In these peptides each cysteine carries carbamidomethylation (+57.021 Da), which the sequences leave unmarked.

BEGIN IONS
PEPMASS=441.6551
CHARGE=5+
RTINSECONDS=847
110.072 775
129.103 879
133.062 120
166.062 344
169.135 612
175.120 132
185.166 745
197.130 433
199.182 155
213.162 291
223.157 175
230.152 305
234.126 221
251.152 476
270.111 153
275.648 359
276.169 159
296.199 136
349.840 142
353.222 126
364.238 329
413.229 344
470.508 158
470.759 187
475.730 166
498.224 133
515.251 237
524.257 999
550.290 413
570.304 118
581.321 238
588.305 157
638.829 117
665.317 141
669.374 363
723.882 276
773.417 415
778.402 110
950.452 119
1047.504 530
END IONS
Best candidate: VLIHPVVGLTKPGDIDHHTR [99%]
Elemental formula: C99H162N30O27; Share of listed intensity explained: 79%; Bonds covered: 14 of 19; Protein match: Sulfate adenylyltransferase (MET3, P08536); Observed mass: 2203.239 Da; Order not fixed by the main ion series: V1-L2, I3-H4, P5-V6, G8-L9, G13-D14
Annotation:
- y1+, 175.120
- y2+, 276.169
- y3+, 413.229
- y4+, 550.290
- y4++, 275.648
- y5+, 665.317
- y6+, 778.402
- y8+, 950.452
- y8++, 475.730
- y9+, 1047.504
- y9++, 524.257
- y9+++, 349.840
- y10++, 588.305
- y11++, 638.829
- y13++, 723.882
- y14++, 773.417
- y16+++, 581.321
- b2+, 213.162
- y9-H2O++, 515.251
- a2+, 185.166
- int(PV-CO), 169.135
- int(PV), 197.130
- int(IH-CO), 223.157
- int(TK), 230.152
- int(IH), 251.152
- int(PGD), 270.111
- int(PVV), 296.199
- int(PVVG), 353.222
- int(LIH), 364.238
- int(PGDID), 498.224
- H immonium, 110.072

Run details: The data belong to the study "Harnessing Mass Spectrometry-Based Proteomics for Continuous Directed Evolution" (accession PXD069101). The sample was sourced from Saccharomyces cerevisiae. The sample: method: nano C18 LC, Orbitrap Fusion DDA, label-free. Digestion protease: trypsin. The method of fragmentation was HCD.